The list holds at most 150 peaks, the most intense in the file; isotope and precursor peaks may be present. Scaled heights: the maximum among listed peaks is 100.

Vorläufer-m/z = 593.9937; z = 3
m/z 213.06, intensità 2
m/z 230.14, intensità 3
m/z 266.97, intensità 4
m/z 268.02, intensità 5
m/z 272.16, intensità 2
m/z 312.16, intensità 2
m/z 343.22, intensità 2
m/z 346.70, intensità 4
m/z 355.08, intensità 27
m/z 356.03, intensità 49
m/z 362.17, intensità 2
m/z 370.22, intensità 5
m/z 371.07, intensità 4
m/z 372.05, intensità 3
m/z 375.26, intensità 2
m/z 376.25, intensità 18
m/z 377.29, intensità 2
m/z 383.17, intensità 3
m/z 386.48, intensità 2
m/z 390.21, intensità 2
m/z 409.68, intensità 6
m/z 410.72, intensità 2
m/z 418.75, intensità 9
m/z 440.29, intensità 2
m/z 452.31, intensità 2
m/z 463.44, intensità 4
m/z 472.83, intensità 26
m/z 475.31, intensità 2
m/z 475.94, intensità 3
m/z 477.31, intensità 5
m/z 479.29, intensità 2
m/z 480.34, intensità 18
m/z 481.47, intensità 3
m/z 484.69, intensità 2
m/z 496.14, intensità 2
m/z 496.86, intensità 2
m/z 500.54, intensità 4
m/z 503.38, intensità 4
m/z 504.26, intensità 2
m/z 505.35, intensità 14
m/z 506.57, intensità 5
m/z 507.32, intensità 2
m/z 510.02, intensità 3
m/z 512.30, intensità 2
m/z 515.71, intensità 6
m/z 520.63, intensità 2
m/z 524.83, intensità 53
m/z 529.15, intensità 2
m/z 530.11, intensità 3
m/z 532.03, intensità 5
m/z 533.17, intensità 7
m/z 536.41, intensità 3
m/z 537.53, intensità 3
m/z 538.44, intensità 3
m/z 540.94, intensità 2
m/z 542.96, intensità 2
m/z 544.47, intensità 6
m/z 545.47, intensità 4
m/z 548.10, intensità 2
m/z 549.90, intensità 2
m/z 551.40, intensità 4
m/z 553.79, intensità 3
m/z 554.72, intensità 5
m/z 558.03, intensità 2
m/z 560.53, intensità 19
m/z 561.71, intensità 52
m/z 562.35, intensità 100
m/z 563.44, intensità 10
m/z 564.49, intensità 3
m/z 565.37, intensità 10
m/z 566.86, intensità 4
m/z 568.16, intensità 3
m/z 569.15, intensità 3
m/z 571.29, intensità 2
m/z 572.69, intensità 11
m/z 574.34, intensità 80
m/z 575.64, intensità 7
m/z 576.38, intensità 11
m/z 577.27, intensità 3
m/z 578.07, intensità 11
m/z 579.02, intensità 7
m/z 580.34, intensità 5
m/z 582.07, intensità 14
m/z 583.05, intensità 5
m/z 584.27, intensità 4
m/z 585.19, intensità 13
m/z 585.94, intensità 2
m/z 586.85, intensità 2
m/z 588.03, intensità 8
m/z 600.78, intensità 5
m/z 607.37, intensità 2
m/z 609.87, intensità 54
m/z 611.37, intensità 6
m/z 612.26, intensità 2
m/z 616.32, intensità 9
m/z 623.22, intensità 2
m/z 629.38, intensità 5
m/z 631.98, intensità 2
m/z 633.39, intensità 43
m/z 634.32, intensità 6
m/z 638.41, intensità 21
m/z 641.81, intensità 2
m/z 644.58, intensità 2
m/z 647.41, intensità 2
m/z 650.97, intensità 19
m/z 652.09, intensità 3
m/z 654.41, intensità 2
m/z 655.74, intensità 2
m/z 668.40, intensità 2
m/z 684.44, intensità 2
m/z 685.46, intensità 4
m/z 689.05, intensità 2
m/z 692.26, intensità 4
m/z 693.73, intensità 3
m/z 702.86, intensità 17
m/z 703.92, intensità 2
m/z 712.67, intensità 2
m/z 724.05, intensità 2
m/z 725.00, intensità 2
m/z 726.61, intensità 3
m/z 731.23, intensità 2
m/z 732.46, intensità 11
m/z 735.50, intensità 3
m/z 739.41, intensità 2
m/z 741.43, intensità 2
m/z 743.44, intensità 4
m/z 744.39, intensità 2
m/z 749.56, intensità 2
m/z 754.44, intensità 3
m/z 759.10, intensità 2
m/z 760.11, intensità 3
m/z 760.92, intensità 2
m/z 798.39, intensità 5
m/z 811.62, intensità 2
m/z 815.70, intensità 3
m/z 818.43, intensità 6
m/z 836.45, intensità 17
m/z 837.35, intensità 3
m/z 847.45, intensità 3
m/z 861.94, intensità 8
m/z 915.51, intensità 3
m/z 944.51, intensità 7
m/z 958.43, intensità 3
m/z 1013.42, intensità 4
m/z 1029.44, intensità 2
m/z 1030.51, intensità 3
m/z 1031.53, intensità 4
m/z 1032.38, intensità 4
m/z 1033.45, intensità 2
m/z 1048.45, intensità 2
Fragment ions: 376.25 y1 +K(tmt), 505.35 y2 +E, 562.35 y3 +G, 633.39 y4 +A, 732.46 y5 +V, 847.45 y6 +D, 944.51 y7 +P, 472.83 y7^2, 1031.53 y8 +S, 650.97 y11^2 +PDG, 480.34 b2 +(tmt)-LH, 836.45 b6, 418.75 b6^2, 524.83 b8^2 +PD, 574.34 b9^2 +V, 609.87 b10^2 +A, 638.41 b11^2 +G, 702.86 b12^2 +E, 616.32 y4-17, 565.37 b9-18^2, 452.31 a2, 377.29 y1 M+1, 481.47 b2 M+1, 563.44 y3 M+1, 634.32 y4 M+1, 837.35 b6 M+1
Top hit: (tmt)-LHPDGSPDVAGEK(tmt)
Conf.: confident, 99%
Modified residues: a TMT 6/10/11-plex tag on the N-terminus and a TMT 6/10/11-plex tag on K13
Elemental formula: C72[13C]8H128N18[15N]2O25
Calculated monoisotopic mass: 1778.9569 Da
Precursor mass error: +1.4 ppm
Explained intensity: 50%
Bond coverage: 9 of 12
Species: Homo sapiens
Neutral mass: 1778.959 Da
Order not shown by the fragments: L1-H2, P3-G5

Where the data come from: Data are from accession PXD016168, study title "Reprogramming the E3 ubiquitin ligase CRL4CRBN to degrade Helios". organism=Homo sapiens. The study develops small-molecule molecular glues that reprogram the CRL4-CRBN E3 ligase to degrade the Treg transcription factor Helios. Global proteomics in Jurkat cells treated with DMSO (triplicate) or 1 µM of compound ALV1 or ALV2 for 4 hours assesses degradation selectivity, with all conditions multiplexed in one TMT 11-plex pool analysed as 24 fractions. Recorded for this sample: run type: fraction series; strain: Jurkat; material: cells; health: T-cell acute lymphoblastic leukemia cell line; time: 4 hours; tmt channels: vehicle (DMSO) x3, ALV1 1 µM, ALV2 1 µM; fraction: 3. Digest: trypsin. Instrument: Orbitrap Fusion Lumos, CID. The fragment scans are low resolution (about ±0.5 m/z).